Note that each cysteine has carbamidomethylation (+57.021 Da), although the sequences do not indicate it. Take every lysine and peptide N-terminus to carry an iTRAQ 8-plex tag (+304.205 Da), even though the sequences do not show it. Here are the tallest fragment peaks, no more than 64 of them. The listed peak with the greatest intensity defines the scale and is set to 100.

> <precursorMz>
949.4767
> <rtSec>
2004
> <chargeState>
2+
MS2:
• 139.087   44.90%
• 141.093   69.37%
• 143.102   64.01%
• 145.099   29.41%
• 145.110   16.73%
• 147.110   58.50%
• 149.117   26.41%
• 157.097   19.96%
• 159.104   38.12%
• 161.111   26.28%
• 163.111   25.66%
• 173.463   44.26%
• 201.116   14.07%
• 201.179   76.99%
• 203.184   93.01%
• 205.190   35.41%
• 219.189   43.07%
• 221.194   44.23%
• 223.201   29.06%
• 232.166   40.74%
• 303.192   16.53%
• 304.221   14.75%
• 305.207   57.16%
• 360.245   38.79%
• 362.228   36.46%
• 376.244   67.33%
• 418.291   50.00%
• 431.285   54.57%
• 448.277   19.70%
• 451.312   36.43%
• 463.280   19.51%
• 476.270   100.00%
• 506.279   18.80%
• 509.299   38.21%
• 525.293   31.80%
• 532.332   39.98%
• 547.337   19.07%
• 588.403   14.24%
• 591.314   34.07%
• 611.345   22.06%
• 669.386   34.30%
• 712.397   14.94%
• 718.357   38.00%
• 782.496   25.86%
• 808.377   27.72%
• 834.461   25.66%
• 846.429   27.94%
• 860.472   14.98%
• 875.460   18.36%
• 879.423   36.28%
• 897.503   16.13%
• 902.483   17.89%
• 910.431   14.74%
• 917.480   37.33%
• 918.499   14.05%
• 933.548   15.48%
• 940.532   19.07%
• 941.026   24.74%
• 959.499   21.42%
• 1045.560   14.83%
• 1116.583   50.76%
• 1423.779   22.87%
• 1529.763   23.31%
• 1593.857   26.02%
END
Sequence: ASM(ox)GDAGLYTCK (0.90)
Modifications: oxidation on M3 | Elemental formula: C66[13C]14H132N20[15N]2O26S2 | Monoisotopic mass: 1896.9535 Da | Precursor mass error: -7.7 ppm | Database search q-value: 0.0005 | Stretches of unproven order: M3-D5
Fragment annotation: 376.244: b1; 451.312: y1; 463.280: b2; 611.345: y2; 712.397: y3; 718.357: y10++; 875.460: y4; 910.431: b7; 917.480: parent-CH4SO++; 1045.560: y6; 1116.583: y7

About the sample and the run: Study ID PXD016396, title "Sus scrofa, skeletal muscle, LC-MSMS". Biological source: Sus scrofa domesticus. Conditions of this sample: run type: fraction series; strain: Duroc x Landrace x Large White crossbred; material: longissimus dorsi skeletal muscle; multiplexed diets: control (1.31% lysine), lysine deficiency (0.83% lysine), lysine rescue, pooled reference; fraction: 10. The protease here was trypsin. The fragmentation method was HCD, and the measurements were made on Orbitrap Fusion.